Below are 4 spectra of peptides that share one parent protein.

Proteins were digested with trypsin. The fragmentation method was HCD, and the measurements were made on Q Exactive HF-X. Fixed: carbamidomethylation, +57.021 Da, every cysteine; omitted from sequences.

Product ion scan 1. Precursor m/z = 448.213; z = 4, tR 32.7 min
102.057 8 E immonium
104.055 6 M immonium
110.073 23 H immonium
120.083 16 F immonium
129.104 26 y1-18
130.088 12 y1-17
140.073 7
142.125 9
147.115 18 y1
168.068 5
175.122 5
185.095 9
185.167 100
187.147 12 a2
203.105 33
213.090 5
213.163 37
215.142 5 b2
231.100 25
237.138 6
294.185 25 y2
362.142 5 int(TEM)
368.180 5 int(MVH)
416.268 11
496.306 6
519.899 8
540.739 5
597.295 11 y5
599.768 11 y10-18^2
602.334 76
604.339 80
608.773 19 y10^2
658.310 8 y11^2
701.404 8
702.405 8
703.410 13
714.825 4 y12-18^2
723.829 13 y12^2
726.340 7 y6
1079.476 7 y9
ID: LTEMVHTDHESSEFK
Confidence in the match: confident
Also possible: nothing close

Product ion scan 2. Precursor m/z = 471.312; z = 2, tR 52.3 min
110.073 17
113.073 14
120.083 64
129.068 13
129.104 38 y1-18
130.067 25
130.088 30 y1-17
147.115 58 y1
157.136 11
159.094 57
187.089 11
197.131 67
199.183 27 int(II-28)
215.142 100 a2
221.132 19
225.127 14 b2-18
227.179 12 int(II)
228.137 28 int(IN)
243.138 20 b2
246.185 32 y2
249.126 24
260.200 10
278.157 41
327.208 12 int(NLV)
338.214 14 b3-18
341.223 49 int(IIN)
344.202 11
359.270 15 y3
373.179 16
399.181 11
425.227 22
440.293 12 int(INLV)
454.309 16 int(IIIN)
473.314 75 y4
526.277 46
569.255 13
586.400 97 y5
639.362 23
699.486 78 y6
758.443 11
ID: EIIINLVK
Confidence in the match: confident
Also possible: nothing close
Likely interfering peptide: FNHSTWLTFMK, charge 3, m/z 471.24; its peaks: y2 278.16 | b3 399.18 | y3 425.23 | y4 526.28 | y5 639.36

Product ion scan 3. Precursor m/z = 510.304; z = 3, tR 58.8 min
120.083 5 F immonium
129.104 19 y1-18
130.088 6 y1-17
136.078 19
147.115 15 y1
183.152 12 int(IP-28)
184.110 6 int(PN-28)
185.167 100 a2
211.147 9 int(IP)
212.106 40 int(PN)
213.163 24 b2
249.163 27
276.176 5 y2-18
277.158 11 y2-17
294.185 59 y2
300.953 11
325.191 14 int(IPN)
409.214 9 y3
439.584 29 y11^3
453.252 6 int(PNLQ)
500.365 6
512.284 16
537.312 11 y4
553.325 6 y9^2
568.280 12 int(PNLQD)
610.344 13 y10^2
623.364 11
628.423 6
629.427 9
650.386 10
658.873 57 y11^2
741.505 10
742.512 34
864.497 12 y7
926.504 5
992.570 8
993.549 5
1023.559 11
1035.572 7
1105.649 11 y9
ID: VIPNLQDVIKDFK
Confidence in the match: confident
Also possible: nothing close

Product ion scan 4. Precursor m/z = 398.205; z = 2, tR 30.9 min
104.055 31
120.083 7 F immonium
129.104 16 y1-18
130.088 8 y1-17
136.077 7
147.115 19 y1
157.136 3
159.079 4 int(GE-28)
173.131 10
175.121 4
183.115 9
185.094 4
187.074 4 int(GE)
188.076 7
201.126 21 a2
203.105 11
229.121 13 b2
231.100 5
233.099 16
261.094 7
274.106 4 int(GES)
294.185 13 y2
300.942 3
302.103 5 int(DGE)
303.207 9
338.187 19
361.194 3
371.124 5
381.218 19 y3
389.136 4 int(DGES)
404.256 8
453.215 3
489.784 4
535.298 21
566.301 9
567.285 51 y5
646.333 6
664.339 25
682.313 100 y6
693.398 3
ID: IDGESFK
Confidence in the match: confident
Also possible: nothing close

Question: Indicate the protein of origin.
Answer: Lipid II isoglutaminyl synthase (glutamine-hydrolyzing) subunit MurT (murT, A0A5F0MXP9, Carnobacterium divergens).

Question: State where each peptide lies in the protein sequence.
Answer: LTEMVHTDHESSEFK (244-258), IDGESFK (259-265), EIIINLVK (317-324), VIPNLQDVIKDFK (404-416).

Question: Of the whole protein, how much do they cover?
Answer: covered=43; length=449 residues; coverage=10%